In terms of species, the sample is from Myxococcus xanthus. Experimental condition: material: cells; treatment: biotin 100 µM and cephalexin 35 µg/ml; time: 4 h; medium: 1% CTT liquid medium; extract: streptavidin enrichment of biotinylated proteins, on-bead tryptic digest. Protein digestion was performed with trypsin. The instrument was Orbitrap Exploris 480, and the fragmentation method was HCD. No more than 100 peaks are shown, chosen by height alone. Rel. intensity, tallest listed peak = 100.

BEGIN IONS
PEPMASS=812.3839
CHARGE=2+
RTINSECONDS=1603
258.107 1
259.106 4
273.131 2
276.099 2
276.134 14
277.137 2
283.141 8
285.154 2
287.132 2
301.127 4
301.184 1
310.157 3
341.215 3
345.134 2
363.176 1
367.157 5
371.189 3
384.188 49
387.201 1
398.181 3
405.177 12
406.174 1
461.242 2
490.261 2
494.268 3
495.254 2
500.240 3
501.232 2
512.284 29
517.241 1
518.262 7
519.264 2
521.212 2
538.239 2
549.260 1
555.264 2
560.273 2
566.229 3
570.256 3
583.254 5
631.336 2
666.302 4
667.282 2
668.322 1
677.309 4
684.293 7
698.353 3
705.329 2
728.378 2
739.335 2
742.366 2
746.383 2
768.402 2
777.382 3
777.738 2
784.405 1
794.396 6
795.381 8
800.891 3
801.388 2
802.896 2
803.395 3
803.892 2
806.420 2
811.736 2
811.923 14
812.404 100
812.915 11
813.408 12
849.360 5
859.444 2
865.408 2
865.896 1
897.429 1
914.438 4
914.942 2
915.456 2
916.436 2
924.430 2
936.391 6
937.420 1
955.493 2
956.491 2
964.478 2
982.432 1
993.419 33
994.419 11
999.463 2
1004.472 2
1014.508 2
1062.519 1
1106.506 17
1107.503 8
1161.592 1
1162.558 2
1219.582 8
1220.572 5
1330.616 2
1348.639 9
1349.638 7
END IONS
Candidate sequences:
* FQELLGSGDQWGMR, 99%
Formula: C71H106N20O22S
Monoisotopic mass: 1622.7511 Da
Precursor error: +1.3 ppm
Matched intensity: 30%
Backbone bonds with an ion: 9 of 13
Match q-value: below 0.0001
Source protein: Glucose-1-phosphate thymidylyltransferase (rfbA, Q1D3J4)
Measured neutral mass: 1622.753 Da
Order not fixed by the main ion series: F1-Q2, G8-D9, G12-R14
Assignments: y3 = 363.176 | y4 = 549.260 | y5 = 677.309 | y7 = 849.360 | y8 = 936.391 | y9 = 993.419 | y10 = 1106.506 | y11 = 1219.582 | y12 = 1348.639 | b2 = 276.134 | b3 = 405.177 | b4 = 518.262 | b5 = 631.336 | y12-H2O = 1330.616 | y12-NH3²⁺ = 666.302 | b2-NH3 = 259.106 | b4-H2O = 500.240 | b4-NH3 = 501.232 | int(QEL) = 371.189 | b2 M+1 = 277.137 | b4 M+1 = 519.264 | y9 M+1 = 994.419 | y10 M+1 = 1107.503 | y12 M+1 = 1349.638